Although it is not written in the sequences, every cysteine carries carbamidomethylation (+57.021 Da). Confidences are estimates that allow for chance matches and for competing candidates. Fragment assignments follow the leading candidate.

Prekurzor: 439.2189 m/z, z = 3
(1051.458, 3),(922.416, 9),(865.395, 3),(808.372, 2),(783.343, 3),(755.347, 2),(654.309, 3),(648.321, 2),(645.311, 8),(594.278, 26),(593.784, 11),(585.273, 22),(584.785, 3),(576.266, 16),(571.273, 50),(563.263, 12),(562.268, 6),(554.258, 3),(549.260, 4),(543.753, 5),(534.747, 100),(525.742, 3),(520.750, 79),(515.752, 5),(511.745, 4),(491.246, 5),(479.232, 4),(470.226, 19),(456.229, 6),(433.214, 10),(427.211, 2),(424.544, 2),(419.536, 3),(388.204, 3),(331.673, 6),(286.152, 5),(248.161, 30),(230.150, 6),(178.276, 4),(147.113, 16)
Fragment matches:
  147.113 y1 +K
  248.161 y2 +T
  491.246 y5 +GGE
  654.309 y6 +Y
  515.752 y9 2+ +YGR
  286.152 b2 +[Acetyl]-SR
  331.673 b5 2+ +YGR
  470.226 b8 2+ +YGG
  534.747 b9 2+ +E
  585.273 b10 2+ +T
  230.150 y2-H2O
  645.311 b5-NH3
  808.372 b6-NH3
  865.395 b7-NH3
  922.416 b8-NH3
  1051.458 b9-NH3
  525.742 b9-H2O 2+
  576.266 b10-H2O 2+
  433.214 precursor-H2O 3+
Rank 1: [Acetyl]-SRYGRYGGETK - very high
Molecular formula: C56H86N18O19
Mass error: +2.4 ppm
Bond coverage: 6 of 10
Precursor neutral mass: 1314.635 Da

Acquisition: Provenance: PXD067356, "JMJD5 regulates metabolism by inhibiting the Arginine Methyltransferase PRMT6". The study's record names Homo sapiens and Mus musculus. PAC digest on HILIC beads (KingFisher) with trypsin; nanoLC on 25 cm Aurora C18 column, 70 min gradient; Orbitrap Fusion Lumos, DIA mode (45 windows). Recorded for this sample: genotype: JMJD5 wild type. Peptides were generated by digestion with trypsin. Which instrument and fragmentation? Orbitrap Fusion Lumos and HCD.